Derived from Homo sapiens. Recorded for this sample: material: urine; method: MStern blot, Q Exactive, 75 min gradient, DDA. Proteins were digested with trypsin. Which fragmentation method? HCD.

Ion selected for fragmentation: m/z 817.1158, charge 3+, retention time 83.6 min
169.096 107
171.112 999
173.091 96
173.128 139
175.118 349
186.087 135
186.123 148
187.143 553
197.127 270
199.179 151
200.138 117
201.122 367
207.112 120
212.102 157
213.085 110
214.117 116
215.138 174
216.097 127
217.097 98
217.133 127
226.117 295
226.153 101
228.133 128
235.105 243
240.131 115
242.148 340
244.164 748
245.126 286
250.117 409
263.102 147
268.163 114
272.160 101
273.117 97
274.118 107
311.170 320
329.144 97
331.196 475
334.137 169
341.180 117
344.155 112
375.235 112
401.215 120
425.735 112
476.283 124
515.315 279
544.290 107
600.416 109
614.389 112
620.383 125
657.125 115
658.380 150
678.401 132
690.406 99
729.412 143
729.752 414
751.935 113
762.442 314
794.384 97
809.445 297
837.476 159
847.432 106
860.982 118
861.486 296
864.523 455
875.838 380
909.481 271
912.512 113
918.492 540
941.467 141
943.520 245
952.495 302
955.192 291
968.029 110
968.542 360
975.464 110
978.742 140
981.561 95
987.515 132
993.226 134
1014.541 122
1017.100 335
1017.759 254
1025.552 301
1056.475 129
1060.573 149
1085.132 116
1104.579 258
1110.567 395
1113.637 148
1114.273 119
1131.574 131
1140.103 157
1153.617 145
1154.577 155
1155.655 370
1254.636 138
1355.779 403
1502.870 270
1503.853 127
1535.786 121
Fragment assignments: 171.112: b2, 244.164: y2, 918.492: y16++, 331.196: y3, 864.523: y8, 242.148: b3, 311.170: b4-H2O, 861.486: y15++ M+1, 515.315: y5, 1502.870: y13, 334.137: internal-DFA, 1060.573: y19++, 678.401: y12++, 860.982: y15++, 751.935: y13++, 344.155: internal-ASAN, 614.389: y6, 968.029: y17++, 226.153: y2-H2O, 272.160: internal-LAS, 273.117: internal-SAN, 329.144: internal-NVD
Candidates, best first:
1. GLASANVDFAFSLYKHLVALSPK with an M+1 precursor [good, 85%]
2. GLASAN(+0.98)VDFAFSLYKHLVALSPK [speculative, 5%]
Molecular formula: C115H178N28O31
Share of listed intensity explained: 29%
Bonds covered: 13 of 22
Species: Homo sapiens
Measured neutral mass: 2448.326 Da (M+1 peak)
Order not fixed by the main ion series: G1-L2, A5-N6, F9-A10, S12-K15, H16-L17, A19-L20, P22-K23